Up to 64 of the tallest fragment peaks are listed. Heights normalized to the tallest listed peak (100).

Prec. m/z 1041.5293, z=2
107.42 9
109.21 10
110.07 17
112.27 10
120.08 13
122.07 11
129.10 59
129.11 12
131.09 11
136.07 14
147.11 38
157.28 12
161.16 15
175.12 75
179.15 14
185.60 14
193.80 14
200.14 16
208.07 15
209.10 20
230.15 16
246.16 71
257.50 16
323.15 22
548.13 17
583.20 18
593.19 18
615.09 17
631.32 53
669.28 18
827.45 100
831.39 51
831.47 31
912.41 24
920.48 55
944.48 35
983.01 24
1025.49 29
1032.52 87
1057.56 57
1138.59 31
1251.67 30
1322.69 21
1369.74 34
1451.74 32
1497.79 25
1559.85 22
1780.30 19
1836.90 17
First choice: [Acetyl]-AEADRQQAILIAEGQAEAR, medium
Precursor neutral mass: 2081.044 Da
Matched peaks:
y1	175.12
y2	246.16
y6	631.32
y8	831.39
y9	944.48
y10	1057.56
y13	1369.74
y14	1497.79
y15^2	827.45
y17^2	920.48
b8	912.41
b9	1025.49
b10	1138.59
b11	1251.67
b12	1322.69
b13	1451.74
b17	1836.90
parent-H2O^2	1032.52

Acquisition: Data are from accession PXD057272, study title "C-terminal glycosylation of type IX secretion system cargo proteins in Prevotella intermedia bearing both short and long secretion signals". The sample material stems from Prevotella intermedia ATCC 25611 = DSM 20706. Recorded for this sample: strain: ATCC 25611; medium: brain-heart infusion and tryptic soy broth with hemin, vitamin K and cysteine; time: 24 h growth. The protease used was trypsin. The experiment used Orbitrap Fusion Lumos as its mass spectrometer.